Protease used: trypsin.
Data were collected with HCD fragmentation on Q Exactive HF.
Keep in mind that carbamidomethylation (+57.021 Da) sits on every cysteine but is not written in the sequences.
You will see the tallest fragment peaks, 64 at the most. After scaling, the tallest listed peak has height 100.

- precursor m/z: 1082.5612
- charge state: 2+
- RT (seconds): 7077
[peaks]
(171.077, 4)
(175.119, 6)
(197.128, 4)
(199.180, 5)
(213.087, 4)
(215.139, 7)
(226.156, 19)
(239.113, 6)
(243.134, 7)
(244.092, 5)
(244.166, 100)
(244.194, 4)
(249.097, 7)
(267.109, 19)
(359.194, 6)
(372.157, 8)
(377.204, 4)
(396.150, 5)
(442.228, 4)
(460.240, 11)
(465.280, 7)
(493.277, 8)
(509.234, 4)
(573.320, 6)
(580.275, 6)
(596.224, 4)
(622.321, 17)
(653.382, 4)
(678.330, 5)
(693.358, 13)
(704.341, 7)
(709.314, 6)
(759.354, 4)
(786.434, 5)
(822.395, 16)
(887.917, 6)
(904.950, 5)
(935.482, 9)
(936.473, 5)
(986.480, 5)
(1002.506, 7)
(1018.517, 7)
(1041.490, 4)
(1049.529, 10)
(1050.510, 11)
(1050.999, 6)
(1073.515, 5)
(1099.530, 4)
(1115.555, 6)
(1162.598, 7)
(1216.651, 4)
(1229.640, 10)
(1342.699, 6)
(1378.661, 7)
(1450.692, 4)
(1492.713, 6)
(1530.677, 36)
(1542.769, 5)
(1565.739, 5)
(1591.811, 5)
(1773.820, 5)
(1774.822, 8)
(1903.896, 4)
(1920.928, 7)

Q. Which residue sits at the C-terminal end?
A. Lysine, written K.

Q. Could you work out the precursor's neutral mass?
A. In daltons, 2163.108, from (m/z − 1.00728) × 2.

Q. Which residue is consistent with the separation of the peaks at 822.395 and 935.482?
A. The separation is 113.087, consistent with leucine or isoleucine (L/I) at residue mass 113.084.

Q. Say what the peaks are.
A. y2 +PK 244.166 | y3 +D 359.194 | y4 +T 460.240 | y5 +I 573.320 | y7 +NV 786.434 | y9 +TD 1002.506 | y11 +NL 1229.640 | y12 +L 1342.699 | y16^2 904.950 | b4 493.277 | b5 +E 622.321 | b6 +A 693.358 | b7 +E 822.395 | b8 +L 935.482 | b9 +N 1049.529 | b10 +L 1162.598 | b12 +TD 1378.661 | b13 +N 1492.713 | b14 +V 1591.811 | b17 +ITD 1920.928 | y2-H2O 226.156 | y4-H2O 442.228 | b17-NH3 1903.896 | a2 199.180 | a4 465.280 | int(LT-H2O) 197.128 | int(DP) 213.087 | int(LT) 215.139 | int(EH-CO) 239.113 | int(LE) 243.134 | int(EH-H2O) 249.097 | int(EH) 267.109 | int(EHE) 396.150 | int(LEHE) 509.234

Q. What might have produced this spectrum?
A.
* ILEHEAELNLTDNVITDPK, 99%

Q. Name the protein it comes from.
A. ATP synthase subunit s-like protein (CELE_Y53G8AR.8, Q9N3G1, Caenorhabditis elegans), residues 392 to 410.